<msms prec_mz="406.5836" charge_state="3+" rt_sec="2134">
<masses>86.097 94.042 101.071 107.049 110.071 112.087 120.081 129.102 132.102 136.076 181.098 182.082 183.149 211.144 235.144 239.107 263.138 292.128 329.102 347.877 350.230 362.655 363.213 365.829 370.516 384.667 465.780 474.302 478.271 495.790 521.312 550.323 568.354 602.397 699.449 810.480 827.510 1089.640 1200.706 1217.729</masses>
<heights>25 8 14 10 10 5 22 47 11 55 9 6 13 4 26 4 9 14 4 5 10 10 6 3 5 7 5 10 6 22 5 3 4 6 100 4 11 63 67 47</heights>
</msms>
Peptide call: KVYQPKRSVL (secure, 99%)
Formula: C56H96N16O14
Monoisotopic mass: 1216.7292 Da
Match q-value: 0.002
Taxon: Homo sapiens
Observed mass: 1216.729 Da
Residues whose order the peaks leave open: R7-V9
Annotation: 132.102 [y1], 474.302 [y4], 602.397 [y5], 699.449 [y6], 350.230 [y6++], 827.510 [y7], 495.790 [y8++], 1089.640 [y9], 810.480 [y7-NH3], 211.144 [b2-NH3], 1217.729 [precursor], 235.144 [int VY-CO], 263.138 [int VY], 292.128 [int YQ], 568.354 [int PKRSV], 86.097 [L/I immonium], 101.071 [Q immonium], 112.087 [R-NH3 immonium], 136.076 [Y immonium]

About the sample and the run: Derived from Homo sapiens. No protease step here; the peptides were measured undigested. The measurements were made on orbitrap.